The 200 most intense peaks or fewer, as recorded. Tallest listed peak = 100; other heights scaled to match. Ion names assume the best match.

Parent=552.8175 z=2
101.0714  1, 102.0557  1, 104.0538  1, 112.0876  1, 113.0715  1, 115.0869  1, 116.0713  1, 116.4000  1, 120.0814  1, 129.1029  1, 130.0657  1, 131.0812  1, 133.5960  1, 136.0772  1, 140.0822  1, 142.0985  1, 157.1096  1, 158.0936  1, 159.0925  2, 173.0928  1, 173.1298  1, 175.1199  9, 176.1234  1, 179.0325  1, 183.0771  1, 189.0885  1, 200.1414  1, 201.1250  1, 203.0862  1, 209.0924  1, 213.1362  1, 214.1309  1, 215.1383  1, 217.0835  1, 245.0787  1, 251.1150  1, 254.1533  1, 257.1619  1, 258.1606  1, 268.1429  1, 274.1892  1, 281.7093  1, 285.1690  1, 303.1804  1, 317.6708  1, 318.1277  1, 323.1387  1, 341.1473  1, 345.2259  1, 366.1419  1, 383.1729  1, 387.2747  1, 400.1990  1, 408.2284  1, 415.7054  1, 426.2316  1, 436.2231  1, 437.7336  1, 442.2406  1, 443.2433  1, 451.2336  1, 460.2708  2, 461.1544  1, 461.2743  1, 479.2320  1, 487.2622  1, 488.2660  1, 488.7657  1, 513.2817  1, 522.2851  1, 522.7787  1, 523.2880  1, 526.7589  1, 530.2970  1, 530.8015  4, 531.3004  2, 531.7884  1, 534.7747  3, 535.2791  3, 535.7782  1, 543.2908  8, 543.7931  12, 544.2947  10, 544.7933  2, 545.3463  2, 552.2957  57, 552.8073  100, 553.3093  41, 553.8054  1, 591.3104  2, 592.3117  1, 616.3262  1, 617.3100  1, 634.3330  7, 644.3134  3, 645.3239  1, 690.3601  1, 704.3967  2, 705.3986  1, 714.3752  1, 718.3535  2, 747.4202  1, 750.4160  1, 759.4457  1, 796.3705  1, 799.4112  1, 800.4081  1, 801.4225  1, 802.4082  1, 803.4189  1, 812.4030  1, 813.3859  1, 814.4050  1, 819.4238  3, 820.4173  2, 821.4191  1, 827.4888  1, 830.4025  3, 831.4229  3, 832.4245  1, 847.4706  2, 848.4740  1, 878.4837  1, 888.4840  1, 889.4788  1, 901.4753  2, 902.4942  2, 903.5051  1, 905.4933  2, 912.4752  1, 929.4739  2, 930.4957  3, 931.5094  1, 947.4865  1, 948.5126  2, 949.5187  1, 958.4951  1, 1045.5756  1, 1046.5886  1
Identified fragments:
175.1199	y1 +R
274.1892	y2 +V
387.2747	y3 +L
750.4160	y6 +SFE
847.4706	y7 +P
948.5126	y8 +T
258.1606	b2 +RT
442.2406	b4 +PS
718.3535	b6 +FE
831.4229	b7 +L
930.4957	b8 +V
157.1096	y1-H2O
158.0936	y1-NH3
257.1619	y2-NH3
814.4050	b7-NH3
690.3601	a6
102.0557	immonium E
112.0876	immonium R-NH3
120.0814	immonium F
176.1234	y1 isotope
832.4245	b7 isotope
848.4740	y7 isotope
949.5187	y8 isotope
Best match: RTPSFELVR [99%]
Molecular formula: C49H81N15O14
Calculated mass: 1103.6087 Da
Error: +10.6 ppm
Bond coverage: 7 of 8

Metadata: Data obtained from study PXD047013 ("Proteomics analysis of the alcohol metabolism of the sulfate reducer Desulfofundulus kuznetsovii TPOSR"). Organism: Desulfofundulus sp. TPOSR. Conditions of this sample: strain: TPOSR (DSM 110707); genome: GCF_011393055.1; material: cells; treatment: methanol (20 mM) as electron donor; time: mid-exponential phase. The digestion used trypsin. The spectra come from Orbitrap Exploris 480, and fragmentation was by HCD.